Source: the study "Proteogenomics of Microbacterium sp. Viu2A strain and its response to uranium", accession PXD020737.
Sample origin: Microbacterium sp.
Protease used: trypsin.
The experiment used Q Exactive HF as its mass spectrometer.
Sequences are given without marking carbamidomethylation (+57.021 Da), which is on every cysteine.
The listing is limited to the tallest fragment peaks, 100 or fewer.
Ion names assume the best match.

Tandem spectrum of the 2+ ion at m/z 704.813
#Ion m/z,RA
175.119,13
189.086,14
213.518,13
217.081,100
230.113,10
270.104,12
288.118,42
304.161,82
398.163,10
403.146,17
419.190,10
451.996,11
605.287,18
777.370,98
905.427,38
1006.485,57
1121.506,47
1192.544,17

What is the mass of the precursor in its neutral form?
The neutral mass is 1407.611 Da, from (m/z − 1.00728) × 2.

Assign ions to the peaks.
175.12 is y1 | 304.16 is y2 | 419.19 is y3 | 605.29 is y5 | 777.37 is y7 | 905.43 is y8 | 1006.49 is y9 | 1121.51 is y10 | 1192.54 is y11 | 217.08 is b2 | 288.12 is b3 | 403.15 is b4 | 189.09 is a2 | 230.11 is int TQ

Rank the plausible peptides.
#1 TDADTQATSVDER, confident

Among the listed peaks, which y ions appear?
y1, y2, y3, y5, y7, y8, y9, y10 and y11.

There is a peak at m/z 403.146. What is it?
The peak at m/z 403.146 comes from b4, that is, the first 4 residues (TDAD), charge 1+.

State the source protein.
Phosphoribosyl-AMP cyclohydrolase (hisI, A0A4Y4B5G8, Microbacterium maritypicum), residues 2 to 14.